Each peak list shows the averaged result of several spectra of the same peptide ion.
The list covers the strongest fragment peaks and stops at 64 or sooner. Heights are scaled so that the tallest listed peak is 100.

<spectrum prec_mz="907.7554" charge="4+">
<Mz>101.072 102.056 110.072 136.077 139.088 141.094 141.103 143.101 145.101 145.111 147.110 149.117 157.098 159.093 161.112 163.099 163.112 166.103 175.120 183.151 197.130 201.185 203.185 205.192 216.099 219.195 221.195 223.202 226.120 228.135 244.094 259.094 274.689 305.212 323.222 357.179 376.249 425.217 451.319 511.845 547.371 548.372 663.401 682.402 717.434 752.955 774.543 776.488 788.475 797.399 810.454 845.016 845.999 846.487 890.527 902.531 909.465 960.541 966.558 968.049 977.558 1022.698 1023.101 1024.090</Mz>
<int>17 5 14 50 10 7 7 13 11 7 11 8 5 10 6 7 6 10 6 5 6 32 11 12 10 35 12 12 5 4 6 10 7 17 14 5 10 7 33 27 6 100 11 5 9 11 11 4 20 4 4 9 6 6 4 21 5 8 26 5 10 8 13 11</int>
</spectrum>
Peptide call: [iTRAQ8plex]-ATLK[iTRAQ8plex]PEGQAALDQLYSQLSNLDPK[iTRAQ8plex]D, probability 90%
Mods: an iTRAQ 8-plex tag on the N-terminus, an iTRAQ 8-plex tag on K4 and an iTRAQ 8-plex tag on K24; Elemental formula: C139[13C]21H263N40[15N]3O51; Share of listed intensity explained: 31%; Protein: Outer membrane protein A (ompA, P0A910); Location: 228-252; Residues the ladder does not order: T2-K4, P5-Q8, Y15-D22, P23-D25
Peaks accounted for: 663.401 is y3, 376.249 is b1, 511.845 is b4++, 717.434 is b8++, 752.955 is b9++, 788.475 is b10++, 845.016 is b11++, 902.531 is b12++, 966.558 is b13++, 1023.101 is b14++, 357.179 is int(LDQ), 101.072 is Q immonium, 102.056 is E immonium, 136.077 is Y immonium, 305.212 is whole tag

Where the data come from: In terms of species, the sample is from Escherichia coli. The spectra were recorded with HCD fragmentation.